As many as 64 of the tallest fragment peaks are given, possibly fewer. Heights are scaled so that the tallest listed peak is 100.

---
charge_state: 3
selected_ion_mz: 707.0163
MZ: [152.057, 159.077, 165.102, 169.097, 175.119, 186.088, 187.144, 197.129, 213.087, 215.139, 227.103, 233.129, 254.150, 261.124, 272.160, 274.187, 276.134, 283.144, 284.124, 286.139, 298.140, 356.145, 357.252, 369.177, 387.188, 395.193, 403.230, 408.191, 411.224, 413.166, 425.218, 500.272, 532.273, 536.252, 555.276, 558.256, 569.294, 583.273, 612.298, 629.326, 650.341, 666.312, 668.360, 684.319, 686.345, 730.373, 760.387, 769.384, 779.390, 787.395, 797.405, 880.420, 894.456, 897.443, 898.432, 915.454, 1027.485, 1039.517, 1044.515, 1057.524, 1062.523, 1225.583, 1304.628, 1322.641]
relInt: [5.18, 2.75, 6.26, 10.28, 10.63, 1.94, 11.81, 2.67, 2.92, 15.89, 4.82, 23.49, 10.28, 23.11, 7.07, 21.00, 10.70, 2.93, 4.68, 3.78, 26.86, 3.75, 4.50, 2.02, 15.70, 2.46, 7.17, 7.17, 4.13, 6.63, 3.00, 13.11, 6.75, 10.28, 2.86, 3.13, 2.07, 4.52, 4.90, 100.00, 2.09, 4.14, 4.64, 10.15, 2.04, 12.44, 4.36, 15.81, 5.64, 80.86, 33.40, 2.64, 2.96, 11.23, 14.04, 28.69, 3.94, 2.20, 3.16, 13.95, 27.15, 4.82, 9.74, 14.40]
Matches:
1) ITGLDPAEPYFQGTPEEVR [98%]
Monoisotopic mass: 2118.0269 Da
Precursor mass error: +0.1 ppm
Share of listed intensity explained: 91%
Bond coverage: 15 of 18
From protein: Pancreatic triacylglycerol lipase (Pnlip, Q6P8U6)
Protein's organism: Mus musculus
Precursor neutral mass: 2118.027 Da
Residues the ladder does not order: I1-T2, L4-D5, P6-A7
Identified fragments:
  175.119 y1+
  274.187 y2+
  403.230 y3+
  532.273 y4+
  629.326 y5+
  730.373 y6+
  787.395 y7+
  915.454 y8+
  1062.523 y9+
  1225.583 y10+
  1322.641 y11+
  215.139 b2+
  272.160 b3+
  500.272 b5+
  668.360 b7+
  797.405 b8+
  894.456 b9+
  1057.524 b10+
  612.298 y5-NH3+
  769.384 y7-H2O+
  897.443 y8-H2O+
  898.432 y8-NH3+
  1044.515 y9-H2O+
  1304.628 y11-H2O+
  197.129 b2-H2O+
  254.150 b3-H2O+
  779.390 b8-H2O+
  1039.517 b10-H2O+
  187.144 a2+
  159.077 internal TG
  169.097 internal PA
  186.088 internal QG
  213.087 internal DP
  227.103 internal EP
  233.129 internal PY-CO
  261.124 internal PY
  276.134 internal FQ
  284.124 internal DPA
  286.139 internal GLD
  298.140 internal PAE
  356.145 internal PEE
  387.188 internal TGLD
  395.193 internal PAEP
  408.191 internal PYF
  413.166 internal DPAE
  536.252 internal PYFQ
  558.256 internal PAEPY

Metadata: Organism of origin: Mus musculus. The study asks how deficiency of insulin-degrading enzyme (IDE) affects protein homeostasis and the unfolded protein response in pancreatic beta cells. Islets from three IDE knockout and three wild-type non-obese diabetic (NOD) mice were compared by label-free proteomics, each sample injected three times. Sample details: strain: NOD; material: pancreatic islets. Cleavage enzyme: trypsin. Run on timsTOF. Peaks come from MaxQuant's processed lists, in which most multiply charged fragments are given as 1+.